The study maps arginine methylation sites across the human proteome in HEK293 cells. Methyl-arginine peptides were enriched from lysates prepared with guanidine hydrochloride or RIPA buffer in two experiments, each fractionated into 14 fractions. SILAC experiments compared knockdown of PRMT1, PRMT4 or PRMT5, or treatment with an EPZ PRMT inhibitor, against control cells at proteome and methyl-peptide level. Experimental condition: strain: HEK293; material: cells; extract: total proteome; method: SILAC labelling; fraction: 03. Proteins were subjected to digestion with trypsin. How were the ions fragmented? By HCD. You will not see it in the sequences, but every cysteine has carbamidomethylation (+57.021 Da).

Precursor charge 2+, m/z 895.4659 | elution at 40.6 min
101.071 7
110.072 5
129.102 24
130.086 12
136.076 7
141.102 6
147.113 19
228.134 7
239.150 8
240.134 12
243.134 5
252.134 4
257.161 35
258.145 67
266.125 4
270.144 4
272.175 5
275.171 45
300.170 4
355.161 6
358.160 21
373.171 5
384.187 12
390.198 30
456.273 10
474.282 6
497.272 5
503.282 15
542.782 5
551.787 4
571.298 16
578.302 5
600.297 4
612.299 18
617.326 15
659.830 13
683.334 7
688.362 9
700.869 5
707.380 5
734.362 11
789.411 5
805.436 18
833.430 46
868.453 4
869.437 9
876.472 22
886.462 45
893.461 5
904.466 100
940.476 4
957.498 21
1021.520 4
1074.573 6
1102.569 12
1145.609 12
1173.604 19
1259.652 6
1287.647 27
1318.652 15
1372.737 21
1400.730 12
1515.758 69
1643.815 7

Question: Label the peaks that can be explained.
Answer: imm(Q) at 101.071; y1-H2O at 129.102; y1-NH3 at 130.086; imm(Y) at 136.076; y1 at 147.113; internal-NL at 228.134; internal-APT-H2O at 252.134; y2-H2O at 257.161; y2-NH3 at 258.145; internal-APT at 270.144; a2 at 272.175; y2 at 275.171; b2 at 300.170; y3-NH3 at 373.171; internal-PTAN at 384.187; y3 at 390.198; b3 at 456.273; internal-PTANL at 497.272; y4 at 503.282; b9-H2O^2 at 542.782; b9^2 at 551.787; b4 at 571.298; b10-H2O^2 at 578.302; y5-NH3 at 600.297; internal-PTANLD at 612.299; y5 at 617.326; y6 at 688.362; b12^2 at 700.869; b5 at 734.362; y7 at 789.411; a6 at 805.436; b6 at 833.430; y8-H2O at 868.453; y8-NH3 at 869.437; a7 at 876.472; y8 at 886.462; b7 at 904.466; y9-NH3 at 940.476; y9 at 957.498; a9 at 1074.573; b9 at 1102.569; a10 at 1145.609; b10 at 1173.604; a11 at 1259.652; b11 at 1287.647; a12 at 1372.737; b12 at 1400.730; b13 at 1515.758; b14 at 1643.815

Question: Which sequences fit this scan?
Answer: IWRDYVAPTANLDQK
Probability: 99%